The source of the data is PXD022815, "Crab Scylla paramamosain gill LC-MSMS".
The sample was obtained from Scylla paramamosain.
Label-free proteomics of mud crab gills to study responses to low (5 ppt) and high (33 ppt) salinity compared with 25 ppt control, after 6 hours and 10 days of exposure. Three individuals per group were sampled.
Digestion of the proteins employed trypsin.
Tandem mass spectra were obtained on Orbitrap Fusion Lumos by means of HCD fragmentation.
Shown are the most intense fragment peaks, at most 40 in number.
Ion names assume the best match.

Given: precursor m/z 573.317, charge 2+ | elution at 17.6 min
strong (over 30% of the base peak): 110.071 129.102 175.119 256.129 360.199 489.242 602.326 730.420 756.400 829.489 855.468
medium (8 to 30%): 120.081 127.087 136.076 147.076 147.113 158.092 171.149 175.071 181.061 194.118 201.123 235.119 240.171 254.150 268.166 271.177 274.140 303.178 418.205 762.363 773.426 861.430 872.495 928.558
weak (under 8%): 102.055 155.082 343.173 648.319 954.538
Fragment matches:
- 175.12: y1
- 303.18: y2
- 360.20: y3
- 489.24: y4
- 602.33: y5
- 773.43: y6
- 872.50: y7
- 175.07: b2
- 274.14: b3
- 158.09: y1-NH3
- 343.17: y3-NH3
- 756.40: y6-NH3
- 855.47: y7-NH3
- 954.54: y8-NH3
- 256.13: b3-H2O
- 147.08: a2
- 271.18: internal VK(carb)
- 102.06: immonium E
Possible sequences:
* SSVVK(carb)LEGQR [0.90]
PTMs: carbamylation on K5
Molecular formula: C47H84N16O17
Theoretical neutral mass: 1144.6200 Da
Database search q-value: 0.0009
Order not fixed by the main ion series: none